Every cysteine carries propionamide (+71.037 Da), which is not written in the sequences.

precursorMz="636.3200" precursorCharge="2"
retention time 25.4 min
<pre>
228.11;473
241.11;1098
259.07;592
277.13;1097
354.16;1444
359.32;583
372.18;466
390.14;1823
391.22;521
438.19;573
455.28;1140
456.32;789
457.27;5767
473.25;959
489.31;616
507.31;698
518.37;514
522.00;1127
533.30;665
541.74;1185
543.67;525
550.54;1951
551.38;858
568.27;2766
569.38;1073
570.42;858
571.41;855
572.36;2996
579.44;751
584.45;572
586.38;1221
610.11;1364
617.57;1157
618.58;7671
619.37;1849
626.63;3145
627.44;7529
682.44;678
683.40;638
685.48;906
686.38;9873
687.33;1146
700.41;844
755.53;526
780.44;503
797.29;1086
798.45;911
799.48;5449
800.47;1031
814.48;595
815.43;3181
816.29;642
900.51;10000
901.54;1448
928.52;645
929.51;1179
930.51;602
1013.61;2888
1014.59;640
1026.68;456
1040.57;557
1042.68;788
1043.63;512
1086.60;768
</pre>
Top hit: NGSLTINDPQGR
Probability: 99%
Chemical formula: C51H86N18O20 | Monoisotopic mass: 1270.6266 Da | Intensity explained: 61% | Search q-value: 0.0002 | Measured neutral mass: 1270.625 Da | Residues the ladder does not order: G2-S3, P9-Q10, G11-R12
Fragment annotation: 241.11 = b_3-18 | 259.07 = b_3 | 354.16 = b_4-18 | 372.18 = b_4 | 455.28 = b_5-18 | 457.27 = y_4 | 473.25 = b_5 | 507.31 = y_9^2 | 568.27 = b_6-18 | 572.36 = y_5 | 579.44 = y_11^2 | 586.38 = b_6 | 627.44 = p-18^2 | 682.44 = b_7-18 | 686.38 = y_6 | 687.33 = y_6 13C | 700.41 = b_7 | 799.48 = y_7 | 800.47 = y_7 13C | 815.43 = b_8 | 816.29 = b_8 13C | 900.51 = y_8 | 901.54 = y_8 13C | 1013.61 = y_9 | 1014.59 = y_9 13C | 1040.57 = b_10

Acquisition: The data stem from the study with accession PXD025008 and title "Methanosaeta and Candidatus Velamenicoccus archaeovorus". Sample details: run type: fraction series; organism: Methanosaeta and Candidatus Velamenicoccus archaeovorus (enrichment culture); material: cells; medium: methanogenic medium with limonene as carbon source; extract: 10 000 S pellet (10kS cells); fraction: gel slice 04. The protease used was trypsin. Tandem mass spectra were obtained on LTQ Orbitrap Velos by means of CID fragmentation. Low-resolution MS/MS; allow 0.5 m/z on fragment masses.